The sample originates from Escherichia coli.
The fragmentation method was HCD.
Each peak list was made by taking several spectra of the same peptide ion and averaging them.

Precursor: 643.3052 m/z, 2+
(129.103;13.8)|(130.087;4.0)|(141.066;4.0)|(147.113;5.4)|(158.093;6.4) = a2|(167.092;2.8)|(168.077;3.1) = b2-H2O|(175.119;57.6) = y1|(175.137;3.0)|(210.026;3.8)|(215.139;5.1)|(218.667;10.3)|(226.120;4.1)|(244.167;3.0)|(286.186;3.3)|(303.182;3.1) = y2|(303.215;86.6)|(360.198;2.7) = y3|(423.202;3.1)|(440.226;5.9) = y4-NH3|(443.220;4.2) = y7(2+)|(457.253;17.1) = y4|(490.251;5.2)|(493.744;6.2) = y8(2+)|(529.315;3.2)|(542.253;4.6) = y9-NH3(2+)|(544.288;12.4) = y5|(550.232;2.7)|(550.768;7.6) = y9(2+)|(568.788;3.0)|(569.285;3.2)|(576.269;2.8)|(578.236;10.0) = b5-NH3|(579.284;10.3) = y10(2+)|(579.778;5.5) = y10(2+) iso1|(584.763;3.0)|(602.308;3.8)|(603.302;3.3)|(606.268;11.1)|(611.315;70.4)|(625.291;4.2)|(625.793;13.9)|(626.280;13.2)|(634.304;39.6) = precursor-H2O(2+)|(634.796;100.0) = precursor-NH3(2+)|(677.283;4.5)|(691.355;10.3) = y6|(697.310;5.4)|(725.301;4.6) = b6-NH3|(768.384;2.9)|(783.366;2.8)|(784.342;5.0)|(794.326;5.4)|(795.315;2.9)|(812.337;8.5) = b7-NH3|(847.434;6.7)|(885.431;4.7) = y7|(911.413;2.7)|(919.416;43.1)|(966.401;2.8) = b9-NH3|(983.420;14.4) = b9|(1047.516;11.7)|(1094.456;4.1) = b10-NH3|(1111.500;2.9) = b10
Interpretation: QGNTH[+57.0215]FSPGQR
Probability: 99%
Modifications: carbamidomethylation on H5
Formula: C53H80N20O18
Calculated mass: 1284.5959 Da
Order taken from the database: none